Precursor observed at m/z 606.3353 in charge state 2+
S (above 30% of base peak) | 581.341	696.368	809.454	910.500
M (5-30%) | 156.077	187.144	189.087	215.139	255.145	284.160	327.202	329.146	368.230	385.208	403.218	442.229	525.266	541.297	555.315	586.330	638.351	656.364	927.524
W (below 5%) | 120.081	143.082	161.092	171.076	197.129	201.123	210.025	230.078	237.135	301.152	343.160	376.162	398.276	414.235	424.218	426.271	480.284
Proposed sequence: STITLDGGVLVH, 0.99
Modifications: none
Elemental formula: C53H90N14O18
Calculated monoisotopic mass: 1210.6558 Da
Error: +0.2 ppm
Share of listed intensity explained: 74%
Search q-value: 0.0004
Protein's organism: Homo sapiens
Measured neutral mass: 1210.656 Da
Stretches of unproven order: S1-T2, G7-V9
Marked peaks: 156.077 (y1) | 255.145 (y2) | 368.230 (y3) | 581.341 (y6) | 696.368 (y7) | 809.454 (y8) | 910.500 (y9) | 189.087 (b2) | 403.218 (b4) | 237.135 (y2-H2O) | 171.076 (b2-H2O) | 284.160 (b3-H2O) | 385.208 (b4-H2O) | 161.092 (a2) | 187.144 (int(TI-CO)) | 197.129 (int(TI-H2O)) | 215.139 (int(TI)) | 230.078 (int(DGG)) | 327.202 (int(GGVL)) | 329.146 (int(DGGV)) | 343.160 (int(LDGG))

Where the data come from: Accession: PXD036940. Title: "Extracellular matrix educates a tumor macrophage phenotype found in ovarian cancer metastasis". Species sampled: Homo sapiens. Conditions of this sample: clinical group: ovarian cancer metastasis; extract: ECM enrichment, urea solubilization, trypsin digest. Proteins were proteolysed with trypsin. Instrument for these spectra: Q Exactive.